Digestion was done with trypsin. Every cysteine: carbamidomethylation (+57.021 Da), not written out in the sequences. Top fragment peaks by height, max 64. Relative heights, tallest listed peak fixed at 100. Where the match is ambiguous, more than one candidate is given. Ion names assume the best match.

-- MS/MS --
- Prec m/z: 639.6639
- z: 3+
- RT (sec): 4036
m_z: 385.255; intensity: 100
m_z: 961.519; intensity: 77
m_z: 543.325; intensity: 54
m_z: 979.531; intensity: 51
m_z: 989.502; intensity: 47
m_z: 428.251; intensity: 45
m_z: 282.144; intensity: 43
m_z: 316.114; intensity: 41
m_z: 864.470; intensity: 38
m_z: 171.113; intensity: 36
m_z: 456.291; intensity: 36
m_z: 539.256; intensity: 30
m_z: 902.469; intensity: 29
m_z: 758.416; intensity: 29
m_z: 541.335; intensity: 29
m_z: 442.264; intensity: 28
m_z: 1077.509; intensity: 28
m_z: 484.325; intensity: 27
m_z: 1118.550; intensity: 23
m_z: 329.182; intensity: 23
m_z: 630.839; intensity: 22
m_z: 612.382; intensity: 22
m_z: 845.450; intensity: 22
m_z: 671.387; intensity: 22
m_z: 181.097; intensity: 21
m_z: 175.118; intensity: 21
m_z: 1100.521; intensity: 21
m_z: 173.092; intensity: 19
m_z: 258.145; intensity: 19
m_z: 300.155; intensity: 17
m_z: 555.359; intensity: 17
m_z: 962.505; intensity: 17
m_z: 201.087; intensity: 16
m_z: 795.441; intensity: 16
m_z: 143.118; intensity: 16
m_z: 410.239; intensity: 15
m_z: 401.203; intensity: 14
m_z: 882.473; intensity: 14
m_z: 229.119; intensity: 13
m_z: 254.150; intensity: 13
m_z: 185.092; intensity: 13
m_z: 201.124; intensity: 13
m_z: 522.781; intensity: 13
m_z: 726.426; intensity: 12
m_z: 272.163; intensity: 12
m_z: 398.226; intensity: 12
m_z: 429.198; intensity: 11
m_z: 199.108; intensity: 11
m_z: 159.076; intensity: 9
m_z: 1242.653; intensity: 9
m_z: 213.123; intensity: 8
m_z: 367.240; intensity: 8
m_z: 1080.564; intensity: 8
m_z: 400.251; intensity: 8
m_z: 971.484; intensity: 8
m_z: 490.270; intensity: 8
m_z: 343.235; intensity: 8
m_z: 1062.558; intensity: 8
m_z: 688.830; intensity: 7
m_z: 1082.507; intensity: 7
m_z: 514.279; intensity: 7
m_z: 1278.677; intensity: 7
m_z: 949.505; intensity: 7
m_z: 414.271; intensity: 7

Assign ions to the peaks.
a2+ (173.09); y1+ (175.12); b2+ (201.09); internal-SAV (258.15); y5++ (272.16); internal-AVE-H2O (282.14); internal-AVE (300.16); b3+ (316.11); a4+ (401.20); b4+ (429.20); y4+ (456.29); y5+ (543.33); y6+ (671.39); y7+ (758.42); y8+ (845.45); y9+ (902.47); y10-H2O+ (971.48); y10+ (989.50); y11+ (1118.55)

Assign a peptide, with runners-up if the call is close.
AEDLLSAVESGSSQSPLAR
Confidence: 0.90

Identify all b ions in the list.
b2, b3 and b4.

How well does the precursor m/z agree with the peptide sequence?
Calc. m/z 639.6568, error +11.0 ppm.

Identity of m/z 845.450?
m/z 845.450 is assigned as y8+, that is, the last 8 residues (SSQSPLAR), charge 1+.